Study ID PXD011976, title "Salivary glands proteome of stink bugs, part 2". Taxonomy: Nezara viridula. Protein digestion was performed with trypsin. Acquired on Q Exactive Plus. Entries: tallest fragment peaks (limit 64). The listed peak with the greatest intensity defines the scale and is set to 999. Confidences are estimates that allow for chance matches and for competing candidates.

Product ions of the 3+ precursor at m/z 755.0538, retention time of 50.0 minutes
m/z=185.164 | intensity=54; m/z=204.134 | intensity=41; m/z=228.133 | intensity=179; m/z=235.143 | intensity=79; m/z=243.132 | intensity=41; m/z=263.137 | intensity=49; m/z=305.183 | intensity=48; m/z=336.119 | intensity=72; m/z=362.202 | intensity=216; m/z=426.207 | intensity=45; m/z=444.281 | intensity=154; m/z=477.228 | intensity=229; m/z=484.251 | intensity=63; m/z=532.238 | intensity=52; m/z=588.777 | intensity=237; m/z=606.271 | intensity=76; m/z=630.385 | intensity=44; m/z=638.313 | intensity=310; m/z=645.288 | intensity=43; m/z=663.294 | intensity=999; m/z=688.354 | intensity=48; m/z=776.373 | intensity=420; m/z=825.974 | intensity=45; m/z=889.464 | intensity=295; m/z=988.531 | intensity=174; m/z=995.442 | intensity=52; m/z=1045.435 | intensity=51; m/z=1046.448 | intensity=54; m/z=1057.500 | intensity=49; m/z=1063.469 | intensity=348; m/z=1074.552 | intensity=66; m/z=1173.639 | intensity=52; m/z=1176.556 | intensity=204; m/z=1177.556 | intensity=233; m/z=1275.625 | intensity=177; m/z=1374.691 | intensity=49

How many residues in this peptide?
22 amino acid residues.

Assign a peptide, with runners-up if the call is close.
VQAGQFTDSEIVVLLGEN[Deamidated]GTGK (very high)

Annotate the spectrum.
204.134 = y2, 228.133 = b2, 243.132 = internal EI, 305.183 = y3, 362.202 = y4, 477.228 = y5, 484.251 = b5, 606.271 = y6, 645.288 = y7-H2O, 663.294 = y7, 776.373 = y8, 889.464 = y9, 988.531 = y10, 1046.448 = b10-NH3, 1063.469 = b10, 1176.556 = b11, 1177.556 = b11 isotope, 1275.625 = b12, 1374.691 = b13